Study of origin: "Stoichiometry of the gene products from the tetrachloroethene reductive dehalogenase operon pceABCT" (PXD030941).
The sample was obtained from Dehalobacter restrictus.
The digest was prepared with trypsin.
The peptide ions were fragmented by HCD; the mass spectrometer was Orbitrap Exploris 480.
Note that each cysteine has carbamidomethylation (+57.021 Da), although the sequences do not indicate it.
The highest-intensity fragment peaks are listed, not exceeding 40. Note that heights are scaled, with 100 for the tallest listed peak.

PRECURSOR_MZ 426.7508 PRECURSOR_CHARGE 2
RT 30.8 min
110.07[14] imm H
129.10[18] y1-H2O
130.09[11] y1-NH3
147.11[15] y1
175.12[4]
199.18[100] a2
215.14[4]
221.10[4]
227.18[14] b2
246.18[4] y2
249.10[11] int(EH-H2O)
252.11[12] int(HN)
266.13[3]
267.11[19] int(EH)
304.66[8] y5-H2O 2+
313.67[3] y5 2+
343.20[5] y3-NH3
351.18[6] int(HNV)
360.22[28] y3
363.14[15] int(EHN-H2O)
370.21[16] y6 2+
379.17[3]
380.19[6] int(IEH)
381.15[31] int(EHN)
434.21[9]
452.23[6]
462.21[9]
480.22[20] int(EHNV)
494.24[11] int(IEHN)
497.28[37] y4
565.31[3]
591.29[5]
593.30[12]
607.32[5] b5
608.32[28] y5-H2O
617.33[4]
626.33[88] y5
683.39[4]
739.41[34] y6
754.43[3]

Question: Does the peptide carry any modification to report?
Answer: No, none to report.

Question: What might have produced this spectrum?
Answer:
1. LIEHNVK	0.99

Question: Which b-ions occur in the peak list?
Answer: b2 and b5.

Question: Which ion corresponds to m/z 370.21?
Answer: The m/z 370.21 peak is y6 2+, meaning the last 6 residues (IEHNVK), charge 2+.

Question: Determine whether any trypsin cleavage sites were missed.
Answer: Count: 0.